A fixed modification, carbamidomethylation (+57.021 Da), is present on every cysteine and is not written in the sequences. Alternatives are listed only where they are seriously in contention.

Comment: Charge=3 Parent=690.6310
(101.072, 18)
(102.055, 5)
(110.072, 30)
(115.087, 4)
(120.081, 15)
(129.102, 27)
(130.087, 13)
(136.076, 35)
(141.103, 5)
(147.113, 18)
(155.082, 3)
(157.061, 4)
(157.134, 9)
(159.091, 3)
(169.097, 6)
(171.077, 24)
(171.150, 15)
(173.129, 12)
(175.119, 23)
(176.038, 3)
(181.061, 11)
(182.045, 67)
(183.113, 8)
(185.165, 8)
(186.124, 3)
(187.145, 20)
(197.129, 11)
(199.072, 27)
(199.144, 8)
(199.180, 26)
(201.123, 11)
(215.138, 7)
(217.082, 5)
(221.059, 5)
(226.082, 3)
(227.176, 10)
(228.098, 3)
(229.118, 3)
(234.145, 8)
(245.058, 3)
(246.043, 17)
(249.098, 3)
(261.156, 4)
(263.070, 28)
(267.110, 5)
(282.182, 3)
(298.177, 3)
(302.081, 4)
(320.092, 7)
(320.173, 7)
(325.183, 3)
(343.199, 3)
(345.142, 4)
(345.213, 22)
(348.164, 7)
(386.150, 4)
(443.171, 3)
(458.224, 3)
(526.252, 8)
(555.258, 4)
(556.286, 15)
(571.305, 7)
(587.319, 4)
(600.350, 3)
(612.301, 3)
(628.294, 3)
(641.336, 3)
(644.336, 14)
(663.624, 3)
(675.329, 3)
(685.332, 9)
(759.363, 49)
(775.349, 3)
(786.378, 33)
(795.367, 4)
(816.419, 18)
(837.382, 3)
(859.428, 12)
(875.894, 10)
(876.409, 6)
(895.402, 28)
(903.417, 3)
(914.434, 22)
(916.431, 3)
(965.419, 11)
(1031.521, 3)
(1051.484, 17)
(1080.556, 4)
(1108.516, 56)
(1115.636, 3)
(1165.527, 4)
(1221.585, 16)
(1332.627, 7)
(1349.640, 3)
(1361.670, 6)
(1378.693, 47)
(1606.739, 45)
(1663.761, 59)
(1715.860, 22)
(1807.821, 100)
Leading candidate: DM[+15.9949]GSGPCQIGHQTEFSFR [very strong, 99%]
PTMs: oxidation on M2
Precursor mass error: -0.9 ppm
Explained intensity: 46%
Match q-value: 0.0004
From protein: Transmembrane glycoprotein (GLP-1, Q9Y1A2)
Species: Trypanosoma brucei
Neutral mass: 2068.871 Da
Order not shown by the fragments: D1-M2, P6-C7, F15-F17
Matched peaks: 101.072 Q immonium | 102.055 E immonium | 110.072 H immonium | 120.081 F immonium | 155.082 internal GP | 175.119 y1 | 199.072 b2-CH4SO | 245.058 b2-H2O | 263.070 b2 | 302.081 b3-H2O | 320.092 b3 | 386.150 internal PCQ | 443.171 internal GPCQ | 526.252 y8²⁺ | 556.286 y4 | 675.329 y11²⁺ | 685.332 y5 | 786.378 y6 | 795.367 y13-NH3²⁺ | 875.894 y15²⁺ | 895.402 y16-H2O²⁺ | 914.434 y7 | 1051.484 y8 | 1108.516 y9 | 1221.585 y10 | 1332.627 y11-NH3 | 1349.640 y11 | 1606.739 y13 | 1663.761 y14 | 1807.821 y16

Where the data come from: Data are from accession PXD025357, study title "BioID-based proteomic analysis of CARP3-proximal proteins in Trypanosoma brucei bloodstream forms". The sample is from Trypanosoma brucei. Digestion was done with trypsin. Data were collected on Q Exactive. Charge deconvolution was applied to those fragments whose charge was readable.